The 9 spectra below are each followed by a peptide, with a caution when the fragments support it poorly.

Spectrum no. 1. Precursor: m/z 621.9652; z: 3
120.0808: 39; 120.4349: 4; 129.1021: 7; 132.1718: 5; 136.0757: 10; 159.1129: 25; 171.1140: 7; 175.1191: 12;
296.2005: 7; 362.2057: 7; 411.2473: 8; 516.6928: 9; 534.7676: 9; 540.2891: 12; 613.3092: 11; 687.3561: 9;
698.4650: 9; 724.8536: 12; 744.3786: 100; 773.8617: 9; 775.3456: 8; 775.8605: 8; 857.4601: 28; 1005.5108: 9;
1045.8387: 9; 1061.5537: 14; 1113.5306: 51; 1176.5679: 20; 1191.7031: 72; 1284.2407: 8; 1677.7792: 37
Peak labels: y1 = 175.12, y3 = 411.25, y4 = 540.29, y5 = 687.36, y6 = 744.38, y7 = 857.46, y9 = 1061.55, y10 = 1176.57, y13 2+ = 724.85, b2 = 171.11, immonium F = 120.08
Ranking:
1. LGMNGTNN[Deamidated]GFLGFEHVR (good, 85%)
Matched intensity: 45%

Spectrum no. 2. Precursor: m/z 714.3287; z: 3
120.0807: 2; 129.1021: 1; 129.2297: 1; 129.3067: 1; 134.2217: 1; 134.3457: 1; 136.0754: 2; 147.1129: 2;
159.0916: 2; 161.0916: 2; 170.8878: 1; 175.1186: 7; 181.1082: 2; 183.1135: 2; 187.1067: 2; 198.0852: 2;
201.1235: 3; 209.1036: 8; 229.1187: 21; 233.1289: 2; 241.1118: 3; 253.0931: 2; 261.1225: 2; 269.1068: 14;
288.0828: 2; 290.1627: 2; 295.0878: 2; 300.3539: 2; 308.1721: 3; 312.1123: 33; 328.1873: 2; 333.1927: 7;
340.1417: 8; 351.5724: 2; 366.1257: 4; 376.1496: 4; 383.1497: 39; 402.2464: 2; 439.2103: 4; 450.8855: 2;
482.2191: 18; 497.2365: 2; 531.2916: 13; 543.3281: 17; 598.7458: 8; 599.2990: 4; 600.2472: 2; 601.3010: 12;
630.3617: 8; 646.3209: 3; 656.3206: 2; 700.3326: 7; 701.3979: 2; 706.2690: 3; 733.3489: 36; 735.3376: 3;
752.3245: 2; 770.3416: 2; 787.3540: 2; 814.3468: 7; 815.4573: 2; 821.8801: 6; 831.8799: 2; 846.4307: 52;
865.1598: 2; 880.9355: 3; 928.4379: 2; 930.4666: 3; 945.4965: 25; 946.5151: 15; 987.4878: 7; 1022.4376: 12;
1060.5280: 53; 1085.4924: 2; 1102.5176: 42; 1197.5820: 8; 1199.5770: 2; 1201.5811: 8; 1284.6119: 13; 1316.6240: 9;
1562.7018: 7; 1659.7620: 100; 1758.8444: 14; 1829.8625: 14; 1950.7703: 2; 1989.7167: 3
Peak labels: y1 = 175.12, y3 = 402.25, y4 = 531.29, y5 = 646.32, y6 = 733.35, y7 = 846.43, y8 = 945.50, y9 = 1060.53, y10 = 1197.58, y10 2+ = 599.30, y11 = 1284.61, y12 2+ = 700.33, y13 = 1562.70, y14 = 1659.76, y15 = 1758.84, y16 = 1829.86, b2 = 312.11, b3 = 383.15, b4 = 482.22, b10 2+ = 598.75, y14-NH3 2+ = 821.88, internal HA-CO = 181.11, internal LS-H2O = 183.11, internal LS = 201.12, internal HA = 209.10, internal PY-CO = 233.13, internal HD = 253.09, internal PY = 261.12, internal HAV = 308.17, internal DVL = 328.19, internal PYD = 376.15, immonium Y = 136.08
Ranking:
1. [Carbamyl]-MHAVPYDSHDVLSDENLR (good, 85%)
Matched intensity: 64%

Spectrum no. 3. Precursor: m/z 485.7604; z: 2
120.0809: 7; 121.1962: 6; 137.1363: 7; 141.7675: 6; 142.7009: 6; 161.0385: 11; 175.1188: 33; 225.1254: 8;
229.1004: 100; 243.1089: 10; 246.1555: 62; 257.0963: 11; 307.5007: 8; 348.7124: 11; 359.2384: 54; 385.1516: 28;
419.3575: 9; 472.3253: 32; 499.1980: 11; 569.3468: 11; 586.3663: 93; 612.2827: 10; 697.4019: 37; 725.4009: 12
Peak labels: y1 = 175.12, y2 = 246.16, y3 = 359.24, y4 = 472.33, y5 = 586.37, y6 = 697.40, b3 = 385.15, b4 = 499.20, b5 = 612.28, y5-NH3 = 569.35, internal IQ[Ammonia-loss] = 225.13
Ranking:
1. C[Carbamidomethyl]IQ[Ammonia-loss]NLLAR (fair, 70%)

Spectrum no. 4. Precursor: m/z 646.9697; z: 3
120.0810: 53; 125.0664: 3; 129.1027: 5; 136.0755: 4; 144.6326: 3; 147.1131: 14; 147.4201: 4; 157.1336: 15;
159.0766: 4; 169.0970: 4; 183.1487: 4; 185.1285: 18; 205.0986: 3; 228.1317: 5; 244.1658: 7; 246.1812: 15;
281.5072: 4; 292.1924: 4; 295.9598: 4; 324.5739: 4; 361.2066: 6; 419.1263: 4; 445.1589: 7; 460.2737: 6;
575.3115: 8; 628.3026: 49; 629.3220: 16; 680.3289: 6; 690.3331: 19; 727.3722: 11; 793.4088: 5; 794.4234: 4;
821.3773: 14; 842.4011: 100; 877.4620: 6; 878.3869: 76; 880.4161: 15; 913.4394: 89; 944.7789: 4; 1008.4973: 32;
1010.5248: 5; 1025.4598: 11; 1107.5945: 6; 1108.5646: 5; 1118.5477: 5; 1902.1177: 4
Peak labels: y1 = 147.11, y2 = 246.18, y3 = 361.21, y4 = 460.27, y5 = 575.31, y6 = 690.33, y7 = 821.38, y8 = 878.39, y9 = 1025.46, b5 = 628.30, b6 = 727.37, b7 = 842.40, b8 = 913.44, y1-H2O = 129.10, internal FG = 205.10, internal GMDD = 419.13, internal DDVD = 445.16, immonium F = 120.08
Ranking:
1. RLQDDVDAFGMDDVDVK at M+1 (firm, 99%)
Matched intensity: 71%

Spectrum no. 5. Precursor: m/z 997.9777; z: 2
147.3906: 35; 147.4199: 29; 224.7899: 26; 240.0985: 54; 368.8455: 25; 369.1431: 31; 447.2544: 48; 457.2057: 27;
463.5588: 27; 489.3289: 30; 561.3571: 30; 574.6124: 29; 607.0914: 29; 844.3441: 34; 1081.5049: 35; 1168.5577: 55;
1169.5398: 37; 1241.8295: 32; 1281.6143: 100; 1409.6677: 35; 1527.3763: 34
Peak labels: y4 = 447.25, y9 = 1081.50, y10 = 1168.56, y11 = 1281.61, y12 = 1409.67, b4 = 457.21, b2-NH3 = 240.10, b3-NH3 = 369.14
Ranking:
1. QQEAQQISYENDLSNVK at M+1 (good, 90%)
Matched intensity: 49%

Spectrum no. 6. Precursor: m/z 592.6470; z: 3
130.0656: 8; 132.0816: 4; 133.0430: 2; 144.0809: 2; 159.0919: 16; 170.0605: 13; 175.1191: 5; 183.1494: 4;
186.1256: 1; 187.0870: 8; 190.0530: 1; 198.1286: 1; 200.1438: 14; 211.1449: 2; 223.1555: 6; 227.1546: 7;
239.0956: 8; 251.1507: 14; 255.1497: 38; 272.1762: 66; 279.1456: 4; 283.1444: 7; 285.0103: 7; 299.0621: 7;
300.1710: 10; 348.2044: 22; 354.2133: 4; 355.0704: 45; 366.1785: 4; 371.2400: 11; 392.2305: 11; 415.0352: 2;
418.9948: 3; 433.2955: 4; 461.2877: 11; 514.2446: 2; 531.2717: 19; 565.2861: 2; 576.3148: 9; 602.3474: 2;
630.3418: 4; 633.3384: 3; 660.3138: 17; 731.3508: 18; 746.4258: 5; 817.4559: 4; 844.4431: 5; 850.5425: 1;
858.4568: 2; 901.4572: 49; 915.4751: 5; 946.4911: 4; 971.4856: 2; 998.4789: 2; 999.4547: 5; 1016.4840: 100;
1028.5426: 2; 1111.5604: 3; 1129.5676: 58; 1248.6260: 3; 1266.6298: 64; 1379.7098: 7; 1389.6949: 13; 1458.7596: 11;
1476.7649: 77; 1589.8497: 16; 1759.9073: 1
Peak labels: y1 = 175.12, y3 = 371.24, y3 2+ = 186.13, y4 = 531.27, y5 = 660.31, y6 = 731.35, y6 2+ = 366.18, y7 = 844.44, y8 = 901.46, y9 = 1016.48, y10 = 1129.57, y10 2+ = 565.29, y11 = 1266.63, y12 = 1379.71, y13 = 1476.76, y14 = 1589.85, b2 = 300.17, y3-NH3 = 354.21, y4-NH3 = 514.24, y9-H2O = 998.48, y9-NH3 = 999.45, y10-H2O = 1111.56, y11-H2O = 1248.63, y13-H2O = 1458.76, b7-NH3 = 858.46, b8-NH3 = 915.48, a2 = 272.18, internal LP-CO = 183.15, internal LP = 211.14, internal LH-CO = 223.16, internal LH = 251.15, internal PLH = 348.20, internal LPLH = 461.29, internal PLHLN[Deamidated] = 576.31, internal PLHLN[Deamidated]G = 633.34, immonium C(cam) = 133.04, immonium W = 159.09
Ranking:
1. WLPLHLN[Deamidated]GLAEC[Carbamidomethyl]PVR (firm, 99%)
Matched intensity: 74%

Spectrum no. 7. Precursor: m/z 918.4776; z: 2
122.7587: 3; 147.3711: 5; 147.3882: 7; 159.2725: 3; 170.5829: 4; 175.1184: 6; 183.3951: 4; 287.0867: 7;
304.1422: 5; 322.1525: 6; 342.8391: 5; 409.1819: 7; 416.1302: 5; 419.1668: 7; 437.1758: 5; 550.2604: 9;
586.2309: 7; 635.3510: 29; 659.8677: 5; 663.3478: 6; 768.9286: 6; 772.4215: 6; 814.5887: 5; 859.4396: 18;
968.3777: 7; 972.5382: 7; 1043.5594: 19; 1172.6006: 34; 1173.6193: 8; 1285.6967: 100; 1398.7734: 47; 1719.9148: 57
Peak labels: y1 = 175.12, y5 = 635.35, y7 = 859.44, y9 = 1043.56, y10 = 1172.60, y11 = 1285.70, y12 = 1398.77, y15 = 1719.91, b4 = 437.18, b5 = 550.26, b6 = 663.35, b4-H2O = 419.17, a4 = 409.18, internal PSH-H2O = 304.14, internal PSH = 322.15
Ranking:
1. DPSHLLEALSHPSYIR at M+1 (firm, 99%)
Matched intensity: 79%

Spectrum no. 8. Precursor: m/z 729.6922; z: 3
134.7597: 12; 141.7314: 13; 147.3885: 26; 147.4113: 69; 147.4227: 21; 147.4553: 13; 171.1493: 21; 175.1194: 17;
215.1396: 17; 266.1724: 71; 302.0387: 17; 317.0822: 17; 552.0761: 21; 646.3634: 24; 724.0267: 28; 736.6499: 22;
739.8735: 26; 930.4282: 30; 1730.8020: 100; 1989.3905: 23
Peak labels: y1 = 175.12, y4 2+ = 266.17, y5 = 646.36, y14 2+ = 739.87, y16 = 1730.80, y17 2+ = 930.43, b2 = 215.14, precursor-NH3 3+ = 724.03
Ranking:
1. LTIEHDNTETASSAAN[Deamidated]SLRR (fair, 75%)
2. LTIEHDN[Deamidated]TETASSAANSLRR (speculative, 10%)

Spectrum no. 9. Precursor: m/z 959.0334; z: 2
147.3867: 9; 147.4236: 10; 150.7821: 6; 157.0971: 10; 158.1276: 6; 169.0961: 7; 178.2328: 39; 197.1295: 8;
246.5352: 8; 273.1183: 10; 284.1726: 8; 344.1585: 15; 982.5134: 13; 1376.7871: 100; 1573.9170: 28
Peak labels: y2 = 284.17, y9 = 982.51, y13 = 1376.79, b3 = 273.12, b4 = 344.16, internal AP = 169.10, internal PV = 197.13
Ranking:
1. SGQAPVPALLALDTNALHK at M+1 (good, 90%)
Matched intensity: 58%

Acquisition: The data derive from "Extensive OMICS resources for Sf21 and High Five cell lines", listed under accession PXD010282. The study's record names Spodoptera frugiperda and Trichoplusia ni. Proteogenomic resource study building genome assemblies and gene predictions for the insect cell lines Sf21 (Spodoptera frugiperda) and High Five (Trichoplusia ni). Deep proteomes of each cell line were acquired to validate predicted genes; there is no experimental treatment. Peptides were produced with trypsin as the protease. Processing: isotope clusters collapsed and converted to charge 1; other peaks left as measured.